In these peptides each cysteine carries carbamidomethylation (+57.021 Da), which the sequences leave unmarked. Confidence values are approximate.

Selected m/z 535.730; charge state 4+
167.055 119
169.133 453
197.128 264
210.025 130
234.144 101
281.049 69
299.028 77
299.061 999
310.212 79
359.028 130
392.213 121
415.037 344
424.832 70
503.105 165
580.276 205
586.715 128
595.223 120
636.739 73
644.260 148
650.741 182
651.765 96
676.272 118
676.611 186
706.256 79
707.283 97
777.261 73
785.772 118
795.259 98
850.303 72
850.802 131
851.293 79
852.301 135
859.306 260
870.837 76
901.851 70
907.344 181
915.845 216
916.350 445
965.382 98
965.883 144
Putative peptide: IPVIFCCENNQFGMGTSK, carrying a calcium ion in place of two protons (+37.947 Da) at an undetermined site
ID confidence: weak
Assignments:
mz,ion
234.144,y2
310.212,b3
392.213,y4
580.276,y6
777.261,y13-NH3^2
785.772,y13^2
850.303,y14-H2O^2
850.802,y14-H2O^2 13C
859.306,y14^2
915.845,y15^2
916.350,y15^2 13C
965.382,y16^2
965.883,y16^2 13C

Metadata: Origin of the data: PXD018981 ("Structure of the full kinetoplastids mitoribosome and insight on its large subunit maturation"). Species in the dataset: Leishmania tarentolae and Trypanosoma cruzi cruzi. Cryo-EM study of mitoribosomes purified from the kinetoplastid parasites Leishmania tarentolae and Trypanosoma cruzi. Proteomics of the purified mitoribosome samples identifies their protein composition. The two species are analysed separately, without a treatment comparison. Proteins were proteolysed with trypsin. Measured on Q Exactive.